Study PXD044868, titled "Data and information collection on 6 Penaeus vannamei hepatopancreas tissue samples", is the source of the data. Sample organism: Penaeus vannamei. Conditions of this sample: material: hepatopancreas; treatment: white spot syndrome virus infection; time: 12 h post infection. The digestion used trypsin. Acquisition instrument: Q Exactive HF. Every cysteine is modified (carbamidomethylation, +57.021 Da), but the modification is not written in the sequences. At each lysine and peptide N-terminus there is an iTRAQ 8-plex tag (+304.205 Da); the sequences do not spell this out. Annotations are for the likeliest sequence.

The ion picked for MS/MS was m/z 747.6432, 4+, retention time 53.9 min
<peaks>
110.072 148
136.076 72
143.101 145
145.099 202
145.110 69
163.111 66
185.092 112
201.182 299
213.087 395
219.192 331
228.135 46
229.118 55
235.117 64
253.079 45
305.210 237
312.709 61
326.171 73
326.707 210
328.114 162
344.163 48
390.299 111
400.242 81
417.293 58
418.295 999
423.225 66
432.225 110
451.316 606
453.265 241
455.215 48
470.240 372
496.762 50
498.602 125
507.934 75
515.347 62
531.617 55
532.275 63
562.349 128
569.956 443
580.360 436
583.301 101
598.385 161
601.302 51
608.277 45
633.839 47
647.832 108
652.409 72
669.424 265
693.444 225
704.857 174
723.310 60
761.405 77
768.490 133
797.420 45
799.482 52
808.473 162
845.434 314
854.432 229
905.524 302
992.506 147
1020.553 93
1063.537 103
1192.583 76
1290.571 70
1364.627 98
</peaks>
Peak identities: 451.316 [y1 +K] | 580.360 [y2 +E] | 693.444 [y3 +I] | 808.473 [y4 +D] | 905.524 [y5 +P] | 453.265 [y5++] | 1020.553 [y6 +D] | 418.295 [b1 +I] | 515.347 [b2 +P] | 652.409 [b3 +H] | 326.707 [b3++] | 799.482 [b4 +F] | 400.242 [b4++] | 647.832 [b8++] | 432.225 [b8+++] | 704.857 [b9++ +N] | 470.240 [b9+++] | 761.405 [b10++ +I] | 507.934 [b10+++] | 531.617 [b11+++ +A] | 854.432 [b12++ +D] | 569.956 [b12+++] | 562.349 [y2-H2O] | 845.434 [b12-H2O++] | 390.299 [a1] | 185.092 [internal DP-CO] | 213.087 [internal DP] | 228.135 [internal NI] | 229.118 [internal ID] | 235.117 [internal PH] | 326.171 [internal IDP] | 328.114 [internal DPD] | 455.215 [internal PDIE] | 110.072 [H immonium] | 305.210 [intact tag]
Best match: IPHFWN[Deamidated]GHNIADFIDPDIEK - 95%
PTMs: deamidation on N6; Elemental formula: C125[13C]14H203N33[15N]2O38; Intensity explained: 70%; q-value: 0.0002; From protein: Putative nucleolar GTP-binding protein 1 (C7M84_005177, A0A423TIL5); Location: 433-452; Stretches of unproven order: W5-H8, F13-I14